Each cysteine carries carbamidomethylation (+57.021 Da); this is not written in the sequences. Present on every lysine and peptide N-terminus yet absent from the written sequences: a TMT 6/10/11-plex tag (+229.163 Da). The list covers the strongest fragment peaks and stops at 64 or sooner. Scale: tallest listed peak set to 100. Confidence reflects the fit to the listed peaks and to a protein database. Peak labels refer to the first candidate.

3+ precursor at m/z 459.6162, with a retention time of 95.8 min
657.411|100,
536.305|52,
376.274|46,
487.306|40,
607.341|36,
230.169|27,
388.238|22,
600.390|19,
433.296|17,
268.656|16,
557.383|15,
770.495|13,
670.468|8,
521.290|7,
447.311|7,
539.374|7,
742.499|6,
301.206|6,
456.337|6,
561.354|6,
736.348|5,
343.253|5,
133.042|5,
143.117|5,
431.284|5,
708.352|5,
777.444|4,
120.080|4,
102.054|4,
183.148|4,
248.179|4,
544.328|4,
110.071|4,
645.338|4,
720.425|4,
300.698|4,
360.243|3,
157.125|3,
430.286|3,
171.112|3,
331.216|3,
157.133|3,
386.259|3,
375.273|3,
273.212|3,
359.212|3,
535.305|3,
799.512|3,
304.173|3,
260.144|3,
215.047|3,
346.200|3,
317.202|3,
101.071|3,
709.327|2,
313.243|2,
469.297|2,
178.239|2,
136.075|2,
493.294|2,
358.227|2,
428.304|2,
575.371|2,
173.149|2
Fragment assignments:
133.042 immonium C(cam)
143.117 int. LG-CO
171.112 int. LG
230.169 cleaved tag
260.144 y(2)-NH3++
268.656 y(2)++
273.212 a(1)
301.206 b(1)
304.173 y(3)++
360.243 a(2)
376.274 y(1)
388.238 b(2)
469.297 b(3)-H2O
487.306 b(3)
536.305 y(2)
600.390 b(4)
607.341 y(3)
657.411 b(5)
720.425 y(4)
742.499 a(6)
770.495 b(6)
777.444 y(5)
Best match: ASVLGLACK 0.99
Formula: C55[13C]8H111N13[15N]2O16S | Cleavages seen: 8 of 8 | Species: Felis catus | Precursor neutral mass: 1375.827 Da

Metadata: The analysed material came from Felis catus. Sample conditions: material: kidney cortex. Protein digestion was performed with trypsin. Instrument | Orbitrap Fusion Lumos.